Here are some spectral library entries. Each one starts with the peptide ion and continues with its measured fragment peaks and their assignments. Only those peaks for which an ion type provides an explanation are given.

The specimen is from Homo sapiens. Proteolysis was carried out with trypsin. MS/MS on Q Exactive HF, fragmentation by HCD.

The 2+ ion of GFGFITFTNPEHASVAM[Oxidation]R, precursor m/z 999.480
120.081; 0.54 <immonium F>,
175.119; 0.20 <y1>,
177.103; 0.30 <a2>,
205.098; 0.28 <b2>,
215.141; 0.10 <IT internal>,
262.118; 0.72 <b3>,
329.192; 0.14 <y3-CH4SO>,
352.165; 0.09 <FGF internal>,
381.192; 0.88 <a4>,
393.190; 0.21 <y3>,
409.188; 0.51 <b4>,
494.274; 0.23 <a5>,
515.292; 0.15 <y5-CH4SO>,
522.271; 0.14 <b5>,
579.293; 0.24 <y5>,
586.333; 0.20 <y6-CH4SO>,
605.306; 0.10 <b6-H2O>,
623.318; 0.15 <b6>,
650.330; 0.24 <y6>,
688.327; 0.10 <y12++>,
706.853; 0.24 <y13-CH4SO++>,
738.853; 0.28 <y13++>,
763.393; 0.10 <y14-CH4SO++>,
787.389; 0.23 <y7>,
795.387; 0.17 <y14++>,
853.426; 0.13 <b8-H2O>,
949.485; 1.00 <y9-CH4SO>,
967.482; 0.67 <b9-H2O>,
990.980; 0.15 <p-NH3++>,
1013.482; 0.79 <y9>,
1063.526; 0.32 <y10-CH4SO>,
1127.523; 0.31 <y10>,
1164.580; 0.43 <y11-CH4SO>,
1228.572; 0.34 <y11>,
1311.647; 0.25 <y12-CH4SO>,
1375.641; 0.22 <y12>,
1476.706; 0.27 <y13>,
1525.771; 0.10 <y14-CH4SO>
Confidence in the match: almost certain

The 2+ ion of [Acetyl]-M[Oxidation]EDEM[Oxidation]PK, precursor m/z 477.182
102.055; 0.06 <immonium E>,
129.103; 0.15 <y1-H2O>,
130.087; 0.04 <y1-NH3>,
147.113; 0.05 <y1>,
162.058; 0.15 <a1>,
190.053; 1.00 <b1>,
226.155; 0.12 <y2-H2O>,
244.165; 0.37 <y2>,
255.097; 0.05 <b2-CH4SO>,
277.084; 0.04 <EM[Oxidation] internal>,
327.202; 0.06 <y3-CH4SO>,
370.125; 0.04 <b3-CH4SO>,
374.119; 0.04 <EDE internal>,
391.204; 0.04 <y3>,
445.184; 0.20 <p-CH4SO++>,
456.245; 0.06 <y4-CH4SO>,
520.242; 0.14 <y4>,
571.275; 0.06 <y5-CH4SO>,
635.273; 0.07 <y5>,
700.316; 0.33 <y6-CH4SO>,
746.299; 0.08 <y6-H2O>,
764.309; 0.33 <y6>
Confidence in the match: almost certain

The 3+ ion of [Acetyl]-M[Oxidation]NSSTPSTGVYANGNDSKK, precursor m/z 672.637
129.102; 0.10 <y1-H2O>,
130.087; 0.03 <y1-NH3>,
136.076; 0.16 <immonium Y>,
147.113; 0.07 <y1>,
162.059; 0.12 <a1>,
174.087; 0.11 <NS-CO internal>,
185.092; 0.03 <PS internal>,
190.053; 1.00 <b1>,
202.081; 0.20 <NS internal>,
240.097; 0.04 <b2-CH4SO>,
258.144; 0.04 <TGV internal>,
304.096; 0.10 <b2>,
327.131; 0.04 <b3-CH4SO>,
343.160; 0.05 <PSTG internal>,
362.238; 0.04 <y3>,
363.131; 0.04 <a3>,
373.115; 0.04 <b3-H2O>,
391.127; 0.10 <b3>,
442.226; 0.06 <PSTGV internal>,
498.739; 0.03 <y9++>,
618.307; 0.05 <y12-H2O++>,
648.331; 0.06 <y6>,
710.348; 0.05 <y14-H2O++>,
710.837; 0.04 <y14-NH3++>,
719.354; 0.35 <y14++>,
760.871; 0.07 <y15-H2O++>,
762.379; 0.13 <y7>,
769.870; 0.08 <y15++>,
813.394; 0.03 <y16++>,
833.411; 0.15 <y8>,
856.898; 0.04 <y17++>,
913.919; 0.04 <y18++>,
996.475; 0.19 <y9>,
1095.546; 0.04 <y10>,
1152.557; 0.07 <y11>,
1253.606; 0.03 <y12>,
1340.659; 0.04 <y13>,
1437.682; 0.11 <y14>
Confidence in the match: almost certain

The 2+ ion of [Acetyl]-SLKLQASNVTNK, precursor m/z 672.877
129.102; 1.00 <y1-H2O>,
130.087; 0.05 <y1-NH3>,
147.113; 0.08 <y1>,
225.125; 0.03 <b2-H2O>,
244.129; 0.07 <y2-NH3>,
261.156; 0.18 <y2>,
362.202; 0.09 <y3>,
371.230; 0.06 <b3>,
466.305; 0.07 <b4-H2O>,
484.310; 0.08 <b4>,
551.818; 0.06 <y10++>,
662.349; 0.06 <y6>,
663.875; 0.04 <p-H2O++>,
664.364; 0.04 <p-NH3++>,
733.382; 0.14 <y7>,
844.420; 0.06 <y8-NH3>,
861.441; 0.11 <y8>,
974.526; 0.16 <y9>
Confidence in the match: almost certain

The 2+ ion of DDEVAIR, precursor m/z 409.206
102.055; 0.21 <immonium E>,
158.092; 0.10 <y1-NH3>,
175.119; 1.00 <y1>,
203.066; 0.31 <a2>,
231.061; 0.42 <b2>,
288.204; 0.20 <y2>,
359.240; 0.63 <y3>,
360.104; 0.17 <b3>,
458.309; 0.49 <y4>,
569.338; 0.10 <y5-H2O>,
587.351; 0.34 <y5>
Confidence in the match: almost certain